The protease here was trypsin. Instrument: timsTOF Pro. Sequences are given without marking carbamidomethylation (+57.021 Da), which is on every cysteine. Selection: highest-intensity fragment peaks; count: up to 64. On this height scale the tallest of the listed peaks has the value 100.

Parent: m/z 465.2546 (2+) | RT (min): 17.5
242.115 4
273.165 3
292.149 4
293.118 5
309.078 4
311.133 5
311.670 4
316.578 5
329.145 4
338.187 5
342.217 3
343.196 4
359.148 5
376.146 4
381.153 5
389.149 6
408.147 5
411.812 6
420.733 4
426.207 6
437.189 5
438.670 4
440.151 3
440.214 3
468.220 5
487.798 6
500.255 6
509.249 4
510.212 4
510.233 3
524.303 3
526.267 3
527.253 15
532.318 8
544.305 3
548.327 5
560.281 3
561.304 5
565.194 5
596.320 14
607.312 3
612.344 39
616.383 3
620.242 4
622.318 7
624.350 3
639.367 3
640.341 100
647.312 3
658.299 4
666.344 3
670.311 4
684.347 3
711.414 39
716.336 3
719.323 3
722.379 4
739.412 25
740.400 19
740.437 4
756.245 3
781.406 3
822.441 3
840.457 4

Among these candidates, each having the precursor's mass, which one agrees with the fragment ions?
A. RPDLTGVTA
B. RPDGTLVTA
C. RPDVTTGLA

RPDGTLVTA, labeled B. Matched b and y ion counts: 4 for A, 6 for B and 2 for C.

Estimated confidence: highly likely, 95%
Peak annotations:
311.67,b6-H2O^2+
420.73,b8^2+
426.21,b4
509.25,b5-H2O
510.23,b5-NH3
527.25,b5
612.34,a6
640.34,b6
711.41,a7
722.38,b7-NH3
739.41,b7
822.44,b8-H2O
840.46,b8